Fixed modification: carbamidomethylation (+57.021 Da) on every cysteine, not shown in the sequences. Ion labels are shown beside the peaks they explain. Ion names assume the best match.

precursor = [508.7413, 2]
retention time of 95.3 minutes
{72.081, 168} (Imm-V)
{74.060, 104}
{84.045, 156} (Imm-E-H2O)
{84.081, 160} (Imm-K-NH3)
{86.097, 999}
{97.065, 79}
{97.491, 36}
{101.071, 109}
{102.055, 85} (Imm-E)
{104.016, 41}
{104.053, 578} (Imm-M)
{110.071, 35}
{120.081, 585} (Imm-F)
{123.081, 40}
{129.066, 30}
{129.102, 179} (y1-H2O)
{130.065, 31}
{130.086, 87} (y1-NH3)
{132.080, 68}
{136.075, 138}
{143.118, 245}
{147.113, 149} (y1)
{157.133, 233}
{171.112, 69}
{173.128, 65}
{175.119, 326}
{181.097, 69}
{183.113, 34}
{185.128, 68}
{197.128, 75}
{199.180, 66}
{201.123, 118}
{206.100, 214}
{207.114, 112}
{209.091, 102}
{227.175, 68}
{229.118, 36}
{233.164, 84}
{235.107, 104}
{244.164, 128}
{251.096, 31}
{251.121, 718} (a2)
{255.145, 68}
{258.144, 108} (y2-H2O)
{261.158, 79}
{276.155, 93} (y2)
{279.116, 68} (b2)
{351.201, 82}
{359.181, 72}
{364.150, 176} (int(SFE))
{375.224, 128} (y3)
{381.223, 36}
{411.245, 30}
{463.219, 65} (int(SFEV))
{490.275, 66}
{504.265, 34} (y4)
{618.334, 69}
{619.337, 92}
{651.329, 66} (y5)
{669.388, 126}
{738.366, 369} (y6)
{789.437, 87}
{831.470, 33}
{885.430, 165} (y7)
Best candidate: MFSFEVEK, 0.99
PTMs: none
Elemental formula: C47H69N9O14S
Mass error: -0.4 ppm
Intensity explained: 46%
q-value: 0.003
Protein match: Threonine--tRNA ligase 1, cytoplasmic (Tars1, Q9D0R2)
Species: Mus musculus
Observed mass: 1015.468 Da

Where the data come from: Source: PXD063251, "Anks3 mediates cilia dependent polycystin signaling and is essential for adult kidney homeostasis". The sample under study is from Mus musculus. Sample details: strain: Pkd1 flox/flox; Pax8rtTA; TetOCre; material: primary kidney cell culture; extract: anti-Anks3 immunoprecipitate, 75 kDa gel band. The proteins had been digested by trypsin. The instrument in this experiment was Q Exactive Plus.